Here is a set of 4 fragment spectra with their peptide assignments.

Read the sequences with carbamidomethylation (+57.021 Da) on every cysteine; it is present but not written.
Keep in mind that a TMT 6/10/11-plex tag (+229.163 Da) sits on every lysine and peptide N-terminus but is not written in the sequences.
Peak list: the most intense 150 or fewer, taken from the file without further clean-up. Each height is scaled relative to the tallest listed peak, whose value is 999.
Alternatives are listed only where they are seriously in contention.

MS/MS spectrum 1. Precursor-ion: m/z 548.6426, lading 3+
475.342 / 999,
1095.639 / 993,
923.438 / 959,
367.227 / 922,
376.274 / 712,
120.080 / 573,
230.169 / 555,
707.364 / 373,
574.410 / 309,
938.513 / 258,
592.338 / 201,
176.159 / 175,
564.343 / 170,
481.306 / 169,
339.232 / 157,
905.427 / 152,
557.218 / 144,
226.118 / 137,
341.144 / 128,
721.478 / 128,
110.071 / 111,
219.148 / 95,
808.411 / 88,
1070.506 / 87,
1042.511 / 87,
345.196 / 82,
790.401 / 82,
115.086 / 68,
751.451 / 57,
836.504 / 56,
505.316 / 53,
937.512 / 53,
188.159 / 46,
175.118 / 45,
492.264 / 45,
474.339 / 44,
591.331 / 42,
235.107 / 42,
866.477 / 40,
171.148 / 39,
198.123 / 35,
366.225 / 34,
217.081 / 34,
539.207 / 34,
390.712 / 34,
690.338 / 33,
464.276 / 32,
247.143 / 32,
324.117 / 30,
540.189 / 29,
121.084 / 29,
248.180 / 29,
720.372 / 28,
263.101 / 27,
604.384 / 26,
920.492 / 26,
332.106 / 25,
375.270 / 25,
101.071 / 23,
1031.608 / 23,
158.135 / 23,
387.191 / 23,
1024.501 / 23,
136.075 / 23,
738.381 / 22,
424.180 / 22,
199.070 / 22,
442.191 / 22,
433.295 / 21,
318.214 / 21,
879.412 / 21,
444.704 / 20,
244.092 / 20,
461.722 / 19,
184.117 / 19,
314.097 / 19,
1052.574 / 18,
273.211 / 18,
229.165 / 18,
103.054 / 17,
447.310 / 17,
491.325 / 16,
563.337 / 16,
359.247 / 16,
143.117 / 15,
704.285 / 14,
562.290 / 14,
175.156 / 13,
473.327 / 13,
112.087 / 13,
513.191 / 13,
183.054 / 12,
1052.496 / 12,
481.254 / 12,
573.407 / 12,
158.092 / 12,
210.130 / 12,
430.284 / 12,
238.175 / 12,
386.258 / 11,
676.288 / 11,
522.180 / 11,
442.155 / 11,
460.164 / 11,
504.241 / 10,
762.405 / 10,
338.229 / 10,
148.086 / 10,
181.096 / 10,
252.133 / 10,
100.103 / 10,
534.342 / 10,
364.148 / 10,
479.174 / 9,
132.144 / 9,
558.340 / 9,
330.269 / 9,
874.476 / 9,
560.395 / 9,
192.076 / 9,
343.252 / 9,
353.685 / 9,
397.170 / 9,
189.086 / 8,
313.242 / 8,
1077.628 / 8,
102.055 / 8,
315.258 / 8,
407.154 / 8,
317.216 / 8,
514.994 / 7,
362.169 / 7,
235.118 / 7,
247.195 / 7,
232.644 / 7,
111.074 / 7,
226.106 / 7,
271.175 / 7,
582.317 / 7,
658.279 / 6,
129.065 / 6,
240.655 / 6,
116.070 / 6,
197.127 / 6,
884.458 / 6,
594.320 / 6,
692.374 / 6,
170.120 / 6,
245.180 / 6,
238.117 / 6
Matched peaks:
y2 475.34
b6 923.44
b1 367.23
y1 376.27
immonium F 120.08
tag ion 230.17
b4 707.36
y3 574.41
b3 592.34
a3 564.34
a1 339.23
b6-18 905.43
internal-PQDTD 557.22
internal-PQ 226.12
internal-PQD 341.14
y4 721.48
immonium H 110.07
internal-FV-28 219.15
b5 808.41
b7 1070.51
a7 1042.51
b5-18 790.40
y5 836.50
internal-DF-28 235.11
internal-PQ-28 198.12
internal-DT 217.08
b4-17 690.34
b2 464.28
internal-FV 247.14
immonium F+i 121.08
internal-DF 263.10
internal-DTD 332.11
immonium Q 101.07
internal-DT-18 199.07
internal-PQDT 442.19
internal-QD 244.09
b1^2 184.12
internal-DTD-18 314.10
y7 1052.57
y1-17 359.25
internal-PQDTDF 704.29
b7-18 1052.50
y2^2 238.18
internal-QDTD 460.16
internal-TDF 364.15
internal-DTDF 479.17
internal-DT-28 189.09
internal-DFV 362.17
b2^2 232.64
immonium H+i 111.07
Candidates, best first:
#1 HPQDTDFVVK (prob. 99%)
Mass error: -1.5 ppm

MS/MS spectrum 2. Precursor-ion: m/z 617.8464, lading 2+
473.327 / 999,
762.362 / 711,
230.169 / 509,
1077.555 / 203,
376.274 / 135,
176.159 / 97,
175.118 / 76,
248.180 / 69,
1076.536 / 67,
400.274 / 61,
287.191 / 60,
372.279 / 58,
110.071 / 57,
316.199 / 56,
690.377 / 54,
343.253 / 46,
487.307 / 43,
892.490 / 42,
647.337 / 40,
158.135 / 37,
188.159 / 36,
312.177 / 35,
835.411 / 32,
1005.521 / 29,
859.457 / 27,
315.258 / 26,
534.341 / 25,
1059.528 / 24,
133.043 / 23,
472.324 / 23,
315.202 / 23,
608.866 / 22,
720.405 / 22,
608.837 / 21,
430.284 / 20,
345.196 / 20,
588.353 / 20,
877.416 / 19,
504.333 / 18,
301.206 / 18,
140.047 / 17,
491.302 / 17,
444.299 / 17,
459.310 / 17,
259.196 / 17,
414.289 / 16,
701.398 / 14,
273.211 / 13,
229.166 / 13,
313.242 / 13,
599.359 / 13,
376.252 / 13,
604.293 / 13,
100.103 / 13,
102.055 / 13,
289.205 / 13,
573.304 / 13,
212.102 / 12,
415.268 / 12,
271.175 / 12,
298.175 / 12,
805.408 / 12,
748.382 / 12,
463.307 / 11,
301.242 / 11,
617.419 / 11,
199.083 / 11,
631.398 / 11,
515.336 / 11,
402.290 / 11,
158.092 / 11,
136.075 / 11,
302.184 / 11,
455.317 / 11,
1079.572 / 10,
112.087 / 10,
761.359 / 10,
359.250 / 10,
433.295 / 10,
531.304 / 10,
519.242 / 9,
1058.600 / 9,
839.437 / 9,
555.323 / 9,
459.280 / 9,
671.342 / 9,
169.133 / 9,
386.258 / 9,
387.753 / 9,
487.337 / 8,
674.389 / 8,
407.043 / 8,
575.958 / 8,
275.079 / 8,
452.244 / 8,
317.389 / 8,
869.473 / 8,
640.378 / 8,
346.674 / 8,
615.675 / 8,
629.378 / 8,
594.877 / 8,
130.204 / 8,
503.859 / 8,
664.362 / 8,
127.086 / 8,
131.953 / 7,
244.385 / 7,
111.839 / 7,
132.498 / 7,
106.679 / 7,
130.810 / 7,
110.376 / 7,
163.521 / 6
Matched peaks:
y2 473.33
b5 762.36
tag ion 230.17
y1 376.27
b2 400.27
b1 287.19
a2 372.28
b3 487.31
b4 647.34
y5 835.41
immonium C(cam) 133.04
parent-18^2 608.84
y3 588.35
a3 459.31
a1 259.20
y4 748.38
y2-18 455.32
y1-17 359.25
Candidates, best first:
#1 GLSCDPK (prob. 99%)
Mass error: -0.9 ppm

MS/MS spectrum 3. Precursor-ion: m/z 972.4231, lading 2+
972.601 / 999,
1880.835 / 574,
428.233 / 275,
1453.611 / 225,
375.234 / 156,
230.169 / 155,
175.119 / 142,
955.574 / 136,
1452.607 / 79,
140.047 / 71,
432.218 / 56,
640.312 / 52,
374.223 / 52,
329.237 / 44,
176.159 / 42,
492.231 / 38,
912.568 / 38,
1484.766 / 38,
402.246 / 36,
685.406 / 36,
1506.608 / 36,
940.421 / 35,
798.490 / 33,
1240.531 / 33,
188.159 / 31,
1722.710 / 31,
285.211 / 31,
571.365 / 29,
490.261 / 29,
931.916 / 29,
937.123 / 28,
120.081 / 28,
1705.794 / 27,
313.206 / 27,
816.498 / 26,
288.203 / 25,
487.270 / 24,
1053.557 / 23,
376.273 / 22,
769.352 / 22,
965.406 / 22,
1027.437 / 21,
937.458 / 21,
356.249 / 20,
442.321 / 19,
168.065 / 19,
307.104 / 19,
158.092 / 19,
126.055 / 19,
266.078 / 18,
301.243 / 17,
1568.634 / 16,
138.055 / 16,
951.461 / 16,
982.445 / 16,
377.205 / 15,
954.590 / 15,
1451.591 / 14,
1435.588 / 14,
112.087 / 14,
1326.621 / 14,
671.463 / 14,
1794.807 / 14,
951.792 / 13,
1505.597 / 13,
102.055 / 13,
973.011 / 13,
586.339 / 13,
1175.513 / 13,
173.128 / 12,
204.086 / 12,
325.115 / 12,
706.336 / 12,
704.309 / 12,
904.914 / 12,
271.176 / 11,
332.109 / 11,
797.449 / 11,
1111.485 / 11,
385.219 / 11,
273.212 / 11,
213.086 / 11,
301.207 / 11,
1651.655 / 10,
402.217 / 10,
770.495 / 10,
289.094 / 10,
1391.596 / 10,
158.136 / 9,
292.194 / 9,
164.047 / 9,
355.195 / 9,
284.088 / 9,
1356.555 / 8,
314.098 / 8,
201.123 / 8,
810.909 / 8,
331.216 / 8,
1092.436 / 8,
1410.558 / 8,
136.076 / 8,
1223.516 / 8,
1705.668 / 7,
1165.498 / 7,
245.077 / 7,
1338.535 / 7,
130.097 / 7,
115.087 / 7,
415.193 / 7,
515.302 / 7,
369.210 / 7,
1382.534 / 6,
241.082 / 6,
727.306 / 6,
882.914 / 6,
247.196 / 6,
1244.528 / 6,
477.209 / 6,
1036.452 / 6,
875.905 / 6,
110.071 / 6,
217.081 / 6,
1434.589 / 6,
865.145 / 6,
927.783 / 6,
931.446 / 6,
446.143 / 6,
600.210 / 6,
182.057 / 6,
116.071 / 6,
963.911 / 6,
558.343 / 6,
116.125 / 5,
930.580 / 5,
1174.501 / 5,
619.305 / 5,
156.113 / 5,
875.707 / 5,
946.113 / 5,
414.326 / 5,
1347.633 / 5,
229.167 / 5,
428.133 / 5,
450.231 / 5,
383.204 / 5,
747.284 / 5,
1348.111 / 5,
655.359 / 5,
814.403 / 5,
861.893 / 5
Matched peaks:
b2-64 428.23
y3 375.23
tag ion 230.17
y1 175.12
y12 1452.61
b4-64 640.31
b2 492.23
parent-64^2 940.42
y10 1240.53
y4 490.26
immonium F 120.08
y2 288.20
b5-64 769.35
b7-64 1027.44
y1-17 158.09
y8 982.45
b1 377.21
y12-17 1435.59
immonium R-17 112.09
immonium E 102.06
y6 706.34
b4 704.31
y2-17 271.18
y9 1111.49
y11-17 1338.54
y12-18 1434.59
parent-17^2 963.91
b8-64 1174.50
y5 619.31
Candidates, best first:
#1 M(ox)DPDEEEFSEDSLR (prob. 99%)
Mass error: +0.6 ppm

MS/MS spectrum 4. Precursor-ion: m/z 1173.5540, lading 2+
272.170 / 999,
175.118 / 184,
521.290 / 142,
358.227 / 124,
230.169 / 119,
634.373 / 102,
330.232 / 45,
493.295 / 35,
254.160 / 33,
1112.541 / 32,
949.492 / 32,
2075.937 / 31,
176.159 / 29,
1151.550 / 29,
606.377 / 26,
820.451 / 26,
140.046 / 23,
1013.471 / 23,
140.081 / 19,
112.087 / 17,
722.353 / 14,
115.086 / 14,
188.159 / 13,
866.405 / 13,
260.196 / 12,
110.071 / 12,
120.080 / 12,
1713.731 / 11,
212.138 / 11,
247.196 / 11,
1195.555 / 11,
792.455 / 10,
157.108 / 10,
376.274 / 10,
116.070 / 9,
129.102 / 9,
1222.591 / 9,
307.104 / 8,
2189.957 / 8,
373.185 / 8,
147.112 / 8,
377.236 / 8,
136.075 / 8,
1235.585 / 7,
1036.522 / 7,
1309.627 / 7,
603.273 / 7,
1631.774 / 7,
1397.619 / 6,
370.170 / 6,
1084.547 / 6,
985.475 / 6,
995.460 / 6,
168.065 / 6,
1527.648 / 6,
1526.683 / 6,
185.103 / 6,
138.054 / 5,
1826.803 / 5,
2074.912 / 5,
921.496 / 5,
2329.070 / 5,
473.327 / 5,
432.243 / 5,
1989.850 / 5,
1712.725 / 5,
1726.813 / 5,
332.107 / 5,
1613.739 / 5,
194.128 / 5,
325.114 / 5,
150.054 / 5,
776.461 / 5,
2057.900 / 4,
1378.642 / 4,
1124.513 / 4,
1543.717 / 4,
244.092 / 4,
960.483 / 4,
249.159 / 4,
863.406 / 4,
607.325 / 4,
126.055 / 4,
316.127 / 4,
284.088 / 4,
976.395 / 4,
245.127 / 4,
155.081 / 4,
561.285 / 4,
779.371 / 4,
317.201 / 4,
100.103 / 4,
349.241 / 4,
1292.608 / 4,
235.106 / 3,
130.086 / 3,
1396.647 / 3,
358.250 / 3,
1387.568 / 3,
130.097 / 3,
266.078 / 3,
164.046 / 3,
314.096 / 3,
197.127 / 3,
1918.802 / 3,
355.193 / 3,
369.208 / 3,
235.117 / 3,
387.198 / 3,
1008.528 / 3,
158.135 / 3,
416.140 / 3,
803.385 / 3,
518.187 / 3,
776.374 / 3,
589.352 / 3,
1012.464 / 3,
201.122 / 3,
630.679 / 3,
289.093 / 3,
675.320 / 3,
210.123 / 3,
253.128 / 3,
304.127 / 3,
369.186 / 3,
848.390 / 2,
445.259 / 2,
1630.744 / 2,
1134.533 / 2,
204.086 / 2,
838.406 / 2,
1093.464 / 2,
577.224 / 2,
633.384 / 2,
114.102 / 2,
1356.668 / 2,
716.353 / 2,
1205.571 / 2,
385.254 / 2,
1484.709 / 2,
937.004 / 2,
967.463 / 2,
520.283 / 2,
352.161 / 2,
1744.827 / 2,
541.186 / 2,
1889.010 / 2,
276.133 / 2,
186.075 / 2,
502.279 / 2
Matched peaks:
y2 272.17
y1 175.12
b2 521.29
b1 358.23
tag ion 230.17
b3 634.37
a1 330.23
a2 493.30
y2-18 254.16
b5 949.49
b7 1151.55
a3 606.38
b4 820.45
immonium R-17 112.09
immonium F 120.08
y11 1195.56
a4 792.46
y1-18 157.11
b8 1222.59
immonium Y 136.08
b6 1036.52
b9 1309.63
y5 603.27
y13 1397.62
y3-17 370.17
b11-17 1526.68
a5 921.50
y15 1712.73
b13-17 1726.81
internal-ESD 332.11
b16-17 2057.90
b10-18 1378.64
y10 1124.51
b11 1543.72
internal-WE 316.13
internal-SF 235.11
b10 1396.65
internal-ESD-18 314.10
y3 387.20
a6 1008.53
y7 803.39
internal-WESD 518.19
internal-SI 201.12
y3-18 369.19
b12 1630.74
b7-17 1134.53
y6 716.35
b8-17 1205.57
Candidates, best first:
#1 QYIWESDASSFSISEDPR (prob. 90%)
Mass error: -3.4 ppm

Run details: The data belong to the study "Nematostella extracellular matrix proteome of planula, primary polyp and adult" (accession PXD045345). Taxon: Nematostella vectensis. The study defines the extracellular matrix proteome (matrisome) of the sea anemone Nematostella vectensis and how it changes across life stages. Decellularized mesoglea from planula larvae (3 dpf), primary polyps (10 dpf) and adults was analysed in biological triplicates by TMT9plex quantitative proteomics with high pH fractionation. Proteolysis was carried out with trypsin. For these measurements the instrument was Q Exactive.